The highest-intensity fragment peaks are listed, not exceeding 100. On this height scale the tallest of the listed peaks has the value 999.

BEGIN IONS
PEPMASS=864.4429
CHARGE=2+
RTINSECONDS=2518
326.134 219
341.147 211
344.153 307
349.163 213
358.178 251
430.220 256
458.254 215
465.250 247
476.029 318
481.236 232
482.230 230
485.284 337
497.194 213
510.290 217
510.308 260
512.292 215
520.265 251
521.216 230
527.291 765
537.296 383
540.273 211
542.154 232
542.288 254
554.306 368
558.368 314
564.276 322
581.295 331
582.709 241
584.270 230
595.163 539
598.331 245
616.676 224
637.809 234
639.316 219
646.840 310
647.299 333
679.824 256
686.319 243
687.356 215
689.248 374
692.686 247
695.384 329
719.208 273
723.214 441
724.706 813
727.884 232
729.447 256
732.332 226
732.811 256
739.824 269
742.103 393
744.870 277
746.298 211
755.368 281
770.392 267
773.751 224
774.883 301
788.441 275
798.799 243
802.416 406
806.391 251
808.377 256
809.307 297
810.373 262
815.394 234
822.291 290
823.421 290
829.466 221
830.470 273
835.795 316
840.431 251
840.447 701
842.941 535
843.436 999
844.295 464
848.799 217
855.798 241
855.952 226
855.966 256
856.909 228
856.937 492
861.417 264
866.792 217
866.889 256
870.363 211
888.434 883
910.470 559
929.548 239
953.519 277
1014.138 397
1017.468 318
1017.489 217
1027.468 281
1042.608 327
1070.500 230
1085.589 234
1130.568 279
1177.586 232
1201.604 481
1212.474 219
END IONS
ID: VAAK[Carbamyl]NALESYTYNIK - low, 40%
Peak identities:
| m/z | ion |
|---|---|
| 520.265 | y4-NH3 |
| 527.291 | b5 |
| 537.296 | y4 |
| 581.295 | b6-NH3 |
| 598.331 | b6 |
| 770.392 | y13-H2O++ |
| 806.391 | y14-NH3++ |
| 823.421 | b8-NH3 |
| 840.447 | b8 |
| 855.952 | parent-NH3++ |
| 888.434 | y7 |
| 910.470 | b9-NH3 |
| 1017.489 | y8 |
| 1130.568 | y9 |
| 1201.604 | y10 |

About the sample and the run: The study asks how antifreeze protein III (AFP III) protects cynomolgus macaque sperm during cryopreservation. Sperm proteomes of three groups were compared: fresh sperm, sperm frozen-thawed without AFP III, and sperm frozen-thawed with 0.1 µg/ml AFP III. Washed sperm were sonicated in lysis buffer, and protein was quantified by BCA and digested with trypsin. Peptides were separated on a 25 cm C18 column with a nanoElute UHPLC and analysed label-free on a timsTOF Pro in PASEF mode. The digesting enzyme was trypsin. Which instrument? timsTOF Pro.